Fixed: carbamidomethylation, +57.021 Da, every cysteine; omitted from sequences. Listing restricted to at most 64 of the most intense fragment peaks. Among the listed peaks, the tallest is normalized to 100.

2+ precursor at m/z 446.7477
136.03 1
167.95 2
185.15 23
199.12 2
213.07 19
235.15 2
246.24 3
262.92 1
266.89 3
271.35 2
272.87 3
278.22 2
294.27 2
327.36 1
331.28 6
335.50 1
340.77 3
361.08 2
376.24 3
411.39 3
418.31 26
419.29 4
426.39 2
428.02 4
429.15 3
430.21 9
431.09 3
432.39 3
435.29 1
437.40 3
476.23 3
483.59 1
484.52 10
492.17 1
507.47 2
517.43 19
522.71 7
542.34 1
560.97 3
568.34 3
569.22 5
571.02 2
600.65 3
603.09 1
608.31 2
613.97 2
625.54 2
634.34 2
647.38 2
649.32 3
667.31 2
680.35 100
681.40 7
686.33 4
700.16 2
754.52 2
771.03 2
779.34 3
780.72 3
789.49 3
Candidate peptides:
#1 LVYVGDAR (0.99)
Elemental formula: C40H65N11O12
Intensity explained: 60%
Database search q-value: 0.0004
Assigned peaks: 185.15 (a2), 213.07 (b2), 246.24 (y2), 361.08 (y3), 376.24 (b3), 418.31 (y4), 419.29 (y4+i), 517.43 (y5), 680.35 (y6), 681.40 (y6+i), 779.34 (y7)

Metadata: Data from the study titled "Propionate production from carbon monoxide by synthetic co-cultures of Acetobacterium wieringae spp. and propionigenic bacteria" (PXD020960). The study's record names Acetobacterium wieringae and Anaerotignum neopropionicum DSM 3847. Sample conditions: strain: Acetobacterium wieringae strain JM + Anaerotignum neopropionicum DSM 3847; material: cell pellet; treatment: carbon monoxide with 20 mM acetate; medium: basal medium with 1 mM formate, 0.1 g/L yeast extract, 20 mM acetate, CO/N2/CO2 (50:30:20) headspace; time: day 4; extract: SDS lysate, in-gel trypsin digest; fraction: gel slice 2. Digest: trypsin. The instrument was LTQ Orbitrap, and the fragmentation method was CID. MS2 resolution: low (0.5 m/z tolerance).